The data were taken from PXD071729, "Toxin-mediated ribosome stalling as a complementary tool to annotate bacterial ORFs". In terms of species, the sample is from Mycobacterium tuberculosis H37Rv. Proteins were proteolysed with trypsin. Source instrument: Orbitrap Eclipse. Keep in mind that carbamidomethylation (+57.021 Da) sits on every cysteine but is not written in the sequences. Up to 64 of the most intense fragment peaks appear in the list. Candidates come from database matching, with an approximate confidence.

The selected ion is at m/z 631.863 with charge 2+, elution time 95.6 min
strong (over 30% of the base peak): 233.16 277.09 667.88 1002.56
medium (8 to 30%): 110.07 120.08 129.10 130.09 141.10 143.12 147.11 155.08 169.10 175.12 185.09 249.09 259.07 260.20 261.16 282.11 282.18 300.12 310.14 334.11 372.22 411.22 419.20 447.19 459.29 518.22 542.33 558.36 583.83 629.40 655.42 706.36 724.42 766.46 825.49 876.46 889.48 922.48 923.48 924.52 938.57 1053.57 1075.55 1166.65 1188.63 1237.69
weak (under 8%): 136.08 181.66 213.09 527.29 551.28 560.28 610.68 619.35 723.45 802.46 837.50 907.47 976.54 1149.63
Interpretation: IFLSM[Oxidation]LGIGPAK (confidence 99%)
Modifications: oxidation on M5
Elemental formula: C59H99N13O15S
Calculated monoisotopic mass: 1261.7104 Da
Matched intensity: 27%
Bond coverage: 7 of 11
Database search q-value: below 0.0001
From protein: Uncharacterized protein (Rv3489, I6YC91)
Species: Mycobacterium tuberculosis
Assigned peaks: a2 233.16 | y10 1002.56 | b2 261.16 | y9 889.48 | F immonium 120.08 | y4 372.22 | y10-CH4SO 938.57 | y1 147.11 | y9-CH4SO 825.49 | y7 655.42 | y1-H2O 129.10 | y6 542.33 | y1-NH3 130.09 | y11 1149.63
Probably co-isolated: M[Oxidation]EGIIPAIESAHAVAGALK (3+, m/z 632.01): y2 260.20 | b2 277.09 | b3 334.11 | b4 447.19 | y5 459.29 | y6 558.36 | b5 560.28 | y7 629.40 | y8 766.46 | y11 1053.57 | y12 1166.65 | y13 1237.69